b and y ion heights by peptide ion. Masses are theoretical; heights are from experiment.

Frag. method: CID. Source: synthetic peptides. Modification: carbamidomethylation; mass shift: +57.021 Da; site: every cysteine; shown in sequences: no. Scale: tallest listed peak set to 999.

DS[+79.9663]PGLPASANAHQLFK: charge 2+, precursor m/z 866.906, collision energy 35
{1586.700, 10} (b15)
{1439.631, 20} (b14)
{1353.727, 10} (y13)
{1326.547, 10} (b13)
{1296.706, 20} (y12)
{1198.489, 20} (b12)
{1183.622, 999} (y11)
{1086.569, 20} (y10)
{1061.430, 20} (b11)
{1015.532, 100} (y9)
{928.500, 30} (y8)
{857.463, 270} (y7)
{809.393, 490} (y15 2+)
{805.313, 40} (b8)
{793.854, 30} (b15 2+)
{743.420, 50} (y6)
{725.894, 889} (y14 2+)
{720.319, 20} (b14 2+)
{718.281, 30} (b7)
{677.367, 80} (y13 2+)
{672.383, 60} (y5)
{663.777, 10} (b13 2+)
{648.857, 40} (y12 2+)
{647.244, 10} (b6)
{592.315, 170} (y11 2+)
{550.191, 50} (b5)
{535.324, 30} (y4)
{508.270, 10} (y9 2+)
{437.107, 80} (b4)
{407.265, 50} (y3)
{294.181, 30} (y2)

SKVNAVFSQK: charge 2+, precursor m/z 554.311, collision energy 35
{961.510, 90} (b9)
{892.489, 999} (y8)
{833.452, 40} (b8)
{793.420, 679} (y7)
{746.420, 120} (b7)
{679.377, 180} (y6)
{608.340, 190} (y5)
{599.351, 150} (b6)
{510.795, 100} (y9 2+)
{509.272, 240} (y4)
{500.283, 60} (b5)
{429.246, 40} (b4)
{362.203, 140} (y3)
{315.203, 150} (b3)
{275.171, 10} (y2)
{216.134, 220} (b2)

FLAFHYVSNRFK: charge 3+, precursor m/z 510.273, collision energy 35
{691.854, 180} (b11 2+)
{651.357, 30} (y5)
{634.830, 999} (y10 2+)
{599.312, 140} (y9 2+)
{525.778, 40} (y8 2+)
{457.248, 10} (y7 2+)
{332.197, 20} (b3)
{261.160, 110} (b2)

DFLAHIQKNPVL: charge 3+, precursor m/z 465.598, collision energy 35
{640.380, 11} (y11 2+)
{632.346, 430} (b11 2+)
{584.283, 32} (b5)
{582.812, 54} (b10 2+)
{570.361, 11} (y5)
{566.846, 999} (y10 2+)
{534.285, 21} (b9 2+)
{510.303, 333} (y9 2+)
{474.785, 43} (y8 2+)
{447.224, 32} (b4)
{413.216, 419} (b7 2+)
{376.187, 64} (b3)
{263.103, 247} (b2)

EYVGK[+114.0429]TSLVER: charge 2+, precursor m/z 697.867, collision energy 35
{1265.685, 10} (y10)
{1220.616, 70} (b10)
{1102.621, 160} (y9)
{1091.573, 110} (b9)
{1003.553, 789} (y8)
{992.505, 100} (b8)
{946.532, 150} (y7)
{879.421, 40} (b7)
{792.389, 90} (b6)
{704.394, 959} (y6)
{691.341, 60} (b5)
{633.346, 120} (y10 2+)
{603.346, 490} (y5)
{551.814, 999} (y9 2+)
{546.290, 30} (b9 2+)
{516.314, 180} (y4)
{502.280, 519} (y8 2+)
{473.769, 150} (y7 2+)
{449.203, 20} (b4)
{403.230, 360} (y3)
{392.182, 50} (b3)
{346.174, 60} (b5 2+)
{304.162, 290} (y2)
{302.177, 30} (y5 2+)
{293.113, 140} (b2)

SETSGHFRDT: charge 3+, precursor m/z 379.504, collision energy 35
{525.236, 30} (y9 2+)
{460.715, 999} (y8 2+)
{451.709, 30} (b8 2+)
{410.191, 50} (y7 2+)
{373.659, 539} (b7 2+)
{366.675, 10} (y6 2+)
{217.082, 150} (b2)

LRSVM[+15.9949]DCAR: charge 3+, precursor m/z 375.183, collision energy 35
{668.249, 66} (y5)
{603.328, 66} (b5)
{521.214, 999} (y4)
{505.729, 88} (y8 2+)
{475.215, 22} (b8 2+)
{456.293, 483} (b4)
{439.697, 110} (b7 2+)
{427.678, 44} (y7 2+)
{406.187, 209} (y3)
{359.681, 220} (b6 2+)
{357.224, 44} (b3)
{334.628, 571} (y5 2+)
{302.168, 867} (b5 2+)
{270.192, 351} (b2)
{261.110, 66} (y4 2+)
{246.156, 198} (y2)
{228.650, 44} (b4 2+)
{203.597, 22} (y3 2+)
{175.119, 33} (y1)

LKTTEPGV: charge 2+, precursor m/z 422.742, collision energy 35
{731.393, 50} (y7)
{727.398, 70} (b7)
{670.377, 20} (b6)
{603.298, 240} (y6)
{573.324, 849} (b5)
{444.282, 130} (b4)
{401.203, 140} (y4)
{364.203, 40} (b7 2+)
{343.234, 20} (b3)
{335.692, 30} (b6 2+)
{272.160, 999} (y3)
{242.186, 170} (b2)
{175.108, 30} (y2)

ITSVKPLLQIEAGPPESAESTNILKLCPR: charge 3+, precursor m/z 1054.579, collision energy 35
{1868.953, 30} (y17)
{1811.932, 30} (y16)
{1714.879, 10} (y15)
{1673.947, 20} (b16)
{1488.784, 40} (y13)
{1474.300, 20} (y27 2+)
{1445.783, 30} (b27 2+)
{1430.784, 10} (y26 2+)
{1401.752, 40} (y12)
{1381.250, 150} (y25 2+)
{1365.768, 30} (b26 2+)
{1350.799, 110} (b13)
{1330.715, 50} (y11)
{1317.202, 999} (y24 2+)
{1309.226, 80} (b25 2+)
{1293.778, 60} (b12)
{1268.676, 30} (y23 2+)
{1245.178, 40} (b24 2+)
{1222.741, 50} (b11)
{1212.134, 60} (y22 2+)
{1201.672, 60} (y10)
{1188.636, 20} (b23 2+)
{1155.592, 110} (y21 2+)
{1114.640, 30} (y9)
{1093.698, 30} (b10)
{1091.562, 90} (y20 2+)
{1035.020, 130} (y19 2+)
{1024.549, 50} (b20 2+)
{1013.592, 60} (y8)
{980.614, 70} (b9)
{970.499, 140} (y18 2+)
{934.980, 200} (y17 2+)
{906.470, 360} (y16 2+)
{899.549, 40} (y7)
{880.993, 30} (b17 2+)
{852.555, 60} (b8)
{809.417, 20} (y14 2+)
{786.465, 80} (y6)
{772.956, 20} (b15 2+)
{744.896, 30} (y13 2+)
{739.471, 20} (b7)
{724.430, 10} (b14 2+)
{701.380, 20} (y12 2+)
{675.903, 10} (b13 2+)
{673.381, 70} (y5)
{626.387, 10} (b6)
{601.340, 30} (y10 2+)
{545.286, 50} (y4)
{432.202, 40} (y3)

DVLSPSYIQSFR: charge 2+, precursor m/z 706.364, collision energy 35
{1237.610, 10} (b11)
{1197.626, 50} (y10)
{1090.542, 10} (b10)
{1084.542, 370} (y9)
{1003.509, 50} (b9)
{997.510, 999} (y8)
{900.457, 50} (y7)
{875.451, 50} (b8)
{813.425, 40} (y6)
{762.367, 40} (b7)
{650.362, 90} (y5)
{648.851, 20} (y11 2+)
{599.304, 210} (b6)
{542.775, 250} (y9 2+)
{537.278, 90} (y4)
{499.259, 340} (y8 2+)
{415.219, 290} (b4)
{409.219, 70} (y3)
{328.187, 130} (b3)
{322.187, 20} (y2)
{215.103, 50} (b2)

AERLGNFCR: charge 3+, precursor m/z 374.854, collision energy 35
{766.366, 10} (y6)
{653.282, 40} (y5)
{641.337, 150} (b6)
{596.261, 110} (y4)
{527.294, 330} (b5)
{526.259, 669} (y8 2+)
{482.218, 769} (y3)
{474.721, 10} (b8 2+)
{470.272, 80} (b4)
{461.737, 999} (y7 2+)
{394.706, 110} (b7 2+)
{383.687, 30} (y6 2+)
{357.188, 150} (b3)
{335.150, 649} (y2)
{327.145, 50} (y5 2+)
{321.172, 260} (b6 2+)
{298.634, 390} (y4 2+)
{264.150, 50} (b5 2+)
{241.613, 400} (y3 2+)
{235.640, 30} (b4 2+)
{201.087, 170} (b2)
{179.098, 20} (b3 2+)
{175.119, 70} (y1)
{168.078, 20} (y2 2+)

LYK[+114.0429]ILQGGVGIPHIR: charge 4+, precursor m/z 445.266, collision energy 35
{873.519, 10} (b6)
{745.461, 100} (b5)
{692.420, 70} (y6)
{635.399, 20} (y5)
{632.377, 170} (b4)
{630.383, 20} (y12 2+)
{628.872, 30} (b11 2+)
{573.841, 30} (y11 2+)
{572.330, 30} (b10 2+)
{555.658, 340} (y14 3+)
{543.819, 30} (b9 2+)
{535.315, 10} (b14 3+)
{522.315, 490} (y4)
{519.293, 80} (b3)
{517.299, 400} (y10 2+)
{501.304, 999} (y13 3+)
{497.621, 10} (b13 3+)
{494.285, 30} (b8 2+)
{465.774, 40} (b7 2+)
{453.269, 500} (y9 2+)
{437.263, 120} (b6 2+)
{425.262, 260} (y3)
{420.591, 100} (y12 3+)
{396.248, 80} (y7 2+)
{382.896, 250} (y11 3+)
{373.234, 240} (b5 2+)
{346.714, 110} (y6 2+)
{345.202, 240} (y10 3+)
{318.203, 20} (y5 2+)
{316.692, 30} (b4 2+)
{302.515, 100} (y9 3+)
{288.203, 20} (y2)
{283.508, 10} (y8 3+)
{277.155, 130} (b2)
{264.501, 10} (y7 3+)
{261.661, 150} (y4 2+)
{260.150, 10} (b3 2+)
{231.478, 20} (y6 3+)
{213.135, 10} (y3 2+)
{175.119, 20} (y1)